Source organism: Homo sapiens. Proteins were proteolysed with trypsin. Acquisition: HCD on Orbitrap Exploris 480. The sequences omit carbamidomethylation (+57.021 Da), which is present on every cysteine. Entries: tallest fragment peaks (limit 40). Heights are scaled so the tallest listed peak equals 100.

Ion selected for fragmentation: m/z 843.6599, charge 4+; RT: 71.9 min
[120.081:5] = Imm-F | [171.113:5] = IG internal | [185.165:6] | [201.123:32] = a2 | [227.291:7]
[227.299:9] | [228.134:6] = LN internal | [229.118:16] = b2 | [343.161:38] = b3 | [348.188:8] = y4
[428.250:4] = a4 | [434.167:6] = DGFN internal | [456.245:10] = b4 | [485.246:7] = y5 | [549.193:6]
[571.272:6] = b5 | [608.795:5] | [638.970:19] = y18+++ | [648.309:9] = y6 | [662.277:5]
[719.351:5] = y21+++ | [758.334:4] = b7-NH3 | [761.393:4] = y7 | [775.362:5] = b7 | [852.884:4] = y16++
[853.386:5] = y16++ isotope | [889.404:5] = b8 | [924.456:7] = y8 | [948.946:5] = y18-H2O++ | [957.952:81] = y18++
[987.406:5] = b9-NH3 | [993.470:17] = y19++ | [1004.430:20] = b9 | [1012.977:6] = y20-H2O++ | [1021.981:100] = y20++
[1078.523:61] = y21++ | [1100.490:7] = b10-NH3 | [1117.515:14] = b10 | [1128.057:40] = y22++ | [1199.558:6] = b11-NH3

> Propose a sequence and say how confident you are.
DLNLDGFNDIVIGAPLEDDHGGAVYIYHGSGK
Certainty: 0.99
Other candidates: none close

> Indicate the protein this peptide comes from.
Integrin alpha-1 (ITGA1, P56199), residues 580 to 611.

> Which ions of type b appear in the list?
b2, b3, b4, b5, b7, b8, b9 and b10.

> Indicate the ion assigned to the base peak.
It is y20++ at m/z 1021.981: the last 20 residues (GAPLEDDHGGAVYIYHGSGK), charge 2+.